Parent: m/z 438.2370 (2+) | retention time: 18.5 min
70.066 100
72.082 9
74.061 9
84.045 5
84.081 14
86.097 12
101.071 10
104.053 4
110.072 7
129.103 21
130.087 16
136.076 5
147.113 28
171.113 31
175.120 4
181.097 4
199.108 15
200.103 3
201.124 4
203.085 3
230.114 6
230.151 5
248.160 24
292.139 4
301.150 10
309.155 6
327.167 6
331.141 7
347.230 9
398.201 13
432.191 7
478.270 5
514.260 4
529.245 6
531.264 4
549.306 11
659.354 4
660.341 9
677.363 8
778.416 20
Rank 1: PTQAMVTK (confident)
Formula: C37H66N10O12S
Precursor mass error: +1.4 ppm
Explained intensity: 91%
Bond coverage: 7 of 7
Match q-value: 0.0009
Taxon: Caenorhabditis elegans
Precursor neutral mass: 874.459 Da
Stretches of unproven order: none
Fragment annotation: y1 147.113; y2 248.160; y3 347.230; y4 478.270; y5 549.306; y6 677.363; y7 778.416; b2 199.108; b3 327.167; b4 398.201; b5 529.245; y1-H2O 129.103; y1-NH3 130.087; y2-H2O 230.151; y6-H2O 659.354; y6-NH3 660.341; b2-H2O 181.097; b3-H2O 309.155; a2 171.113; internal QA 200.103; internal VT 201.124; internal AM 203.085; internal TQ 230.114; internal TQA 301.150; internal QAM 331.141; internal TQAM 432.191; imm P 70.066; imm V 72.082; imm T 74.061; imm Q-NH3 84.045; imm K-NH3 84.081; imm Q 101.071; imm M 104.053

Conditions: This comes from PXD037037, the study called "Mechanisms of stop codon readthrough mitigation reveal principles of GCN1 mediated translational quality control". Species listed for the study: Caenorhabditis elegans and Homo sapiens. Proteolysis was carried out with trypsin. Instrument used: Q Exactive HF. Fragmentation used: HCD.